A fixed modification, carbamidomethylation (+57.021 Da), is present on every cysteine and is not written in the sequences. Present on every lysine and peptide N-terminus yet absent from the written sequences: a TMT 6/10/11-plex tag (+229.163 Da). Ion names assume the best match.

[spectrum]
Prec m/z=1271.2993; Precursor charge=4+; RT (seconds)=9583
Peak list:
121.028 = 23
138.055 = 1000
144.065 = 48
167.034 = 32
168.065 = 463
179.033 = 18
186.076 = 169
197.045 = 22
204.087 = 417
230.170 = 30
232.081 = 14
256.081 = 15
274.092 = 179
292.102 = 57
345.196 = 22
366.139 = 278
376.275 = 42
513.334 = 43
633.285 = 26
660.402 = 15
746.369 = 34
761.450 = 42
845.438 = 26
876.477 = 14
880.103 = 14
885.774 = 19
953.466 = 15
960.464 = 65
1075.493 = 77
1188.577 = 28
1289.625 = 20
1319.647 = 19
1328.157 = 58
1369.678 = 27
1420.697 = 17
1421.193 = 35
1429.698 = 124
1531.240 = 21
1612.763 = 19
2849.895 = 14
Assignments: y1 +K 376.275; y2 +H 513.334; y3 +F 660.402; y4 +T 761.450; y5 +D 876.477; b1 +D 345.196; b3 +QC 633.285; b4 +I 746.369; b5 +V 845.438; b6 +D 960.464; b7 +D 1075.493; b8 +I 1188.577; b9 +T 1289.625; HexNAc fragment oxonium 138.055; HexNAc fragment oxonium 144.065; HexNAc-2H2O oxonium 168.065; HexNAc-H2O oxonium 186.076; HexNAc oxonium 204.087; HexHexNAc oxonium 366.139; Y0+++ 885.774; Y1+++ 953.466; Y0++ 1328.157; Y1++ 1429.698; Y2++ 1531.240; cleaved tag 230.170
Possible sequences:
#1 DQCIVDDITYNVNDTFHK plus an N-glycan near 2426 Da; its composition is open, taking the precursor as the M+1 isotope peak 90%
Measured neutral mass: 5081.168 Da

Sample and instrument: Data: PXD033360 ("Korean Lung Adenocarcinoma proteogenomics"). Taxonomy: Homo sapiens. Experimental condition: material: lung tissue; clinical group: never-smoker lung adenocarcinoma without EGFR or ALK alteration; extract: tryptic peptides, high-pH reversed-phase fraction, global proteome; fraction: 19. The proteins had been digested by trypsin. Mass spectrometer: Q Exactive. Fragmentation method: HCD.